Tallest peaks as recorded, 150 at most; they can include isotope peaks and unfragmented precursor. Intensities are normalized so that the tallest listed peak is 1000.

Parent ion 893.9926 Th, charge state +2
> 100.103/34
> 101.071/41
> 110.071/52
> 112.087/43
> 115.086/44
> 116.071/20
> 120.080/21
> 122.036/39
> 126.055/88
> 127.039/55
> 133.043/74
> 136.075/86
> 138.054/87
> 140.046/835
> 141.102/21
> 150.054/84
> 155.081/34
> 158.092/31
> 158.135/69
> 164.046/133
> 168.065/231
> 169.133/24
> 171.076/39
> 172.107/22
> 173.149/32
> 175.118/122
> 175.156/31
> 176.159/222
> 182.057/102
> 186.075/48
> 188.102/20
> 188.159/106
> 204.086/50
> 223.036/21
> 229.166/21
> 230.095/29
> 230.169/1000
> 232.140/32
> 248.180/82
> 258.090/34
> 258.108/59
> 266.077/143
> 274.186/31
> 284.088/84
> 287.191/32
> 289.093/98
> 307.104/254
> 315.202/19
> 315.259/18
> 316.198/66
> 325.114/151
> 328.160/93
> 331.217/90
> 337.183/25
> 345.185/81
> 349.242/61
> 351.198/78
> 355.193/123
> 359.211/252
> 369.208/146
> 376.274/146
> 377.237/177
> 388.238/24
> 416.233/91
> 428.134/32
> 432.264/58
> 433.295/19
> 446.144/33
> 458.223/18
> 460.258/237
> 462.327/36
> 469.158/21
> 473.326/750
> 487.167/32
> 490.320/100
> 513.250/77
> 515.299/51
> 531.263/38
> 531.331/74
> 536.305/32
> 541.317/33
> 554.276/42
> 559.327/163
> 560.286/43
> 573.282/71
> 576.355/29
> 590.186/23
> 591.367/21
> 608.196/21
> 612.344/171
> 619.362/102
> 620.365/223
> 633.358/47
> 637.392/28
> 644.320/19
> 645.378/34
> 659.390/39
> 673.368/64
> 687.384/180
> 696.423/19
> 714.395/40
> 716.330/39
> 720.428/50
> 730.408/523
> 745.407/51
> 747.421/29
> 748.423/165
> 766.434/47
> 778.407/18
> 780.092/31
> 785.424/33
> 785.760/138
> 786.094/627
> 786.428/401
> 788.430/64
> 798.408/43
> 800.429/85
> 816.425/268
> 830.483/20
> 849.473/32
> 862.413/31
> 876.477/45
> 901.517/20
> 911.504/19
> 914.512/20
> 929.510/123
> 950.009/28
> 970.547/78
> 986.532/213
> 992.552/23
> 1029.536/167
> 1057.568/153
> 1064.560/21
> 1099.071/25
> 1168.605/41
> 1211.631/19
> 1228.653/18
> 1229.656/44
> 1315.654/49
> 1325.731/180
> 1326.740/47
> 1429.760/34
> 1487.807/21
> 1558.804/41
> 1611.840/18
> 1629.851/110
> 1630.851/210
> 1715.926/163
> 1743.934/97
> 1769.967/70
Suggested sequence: (tmt)-ETVQELGAPC(cam)PK(tmt), probability 0.99
PTMs: a TMT 6/10/11-plex tag on the N-terminus, carbamidomethylation on C10 and a TMT 6/10/11-plex tag on K12
Chemical formula: C72[13C]8H133N17[15N]2O24S
Theoretical neutral mass: 1785.9701 Da
Error: +0.3 ppm
Intensity explained: 32%
Cleavages seen: 11 of 11
Protein: ATP-grasp domain-containing protein (NEMVEDRAFT_v1g237361, A7SLX8)
Species: Nematostella vectensis
Precursor neutral mass: 1785.971 Da
Order taken from the database: none
Fragment ions:
tag ion: 230.169
y(2): 473.326
y(4): 730.408
b(5): 816.425
b(1): 359.211
b(2): 460.258
b(7): 986.532
b(4): 687.384
b(3): 559.327
b(8): 1057.568
y(1): 376.274
b(6): 929.510
a(1): 331.217
a(3): 531.331
C(cam) immonium: 133.043
a(5): 788.430
a(2): 432.264
y(3): 633.358
Q immonium: 101.071
a(4): 659.390
b(3)-H2O: 541.317
a(6): 901.517
b(6)-H2O: 911.504
y(9)-NH3: 1211.631
y(9): 1228.653
internal-TVQE: 458.223

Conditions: The sample was obtained from Nematostella vectensis. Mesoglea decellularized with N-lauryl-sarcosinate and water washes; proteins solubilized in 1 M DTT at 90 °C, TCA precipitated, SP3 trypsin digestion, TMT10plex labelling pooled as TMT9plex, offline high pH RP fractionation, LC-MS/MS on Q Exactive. Digested with trypsin. Source instrument: Q Exactive.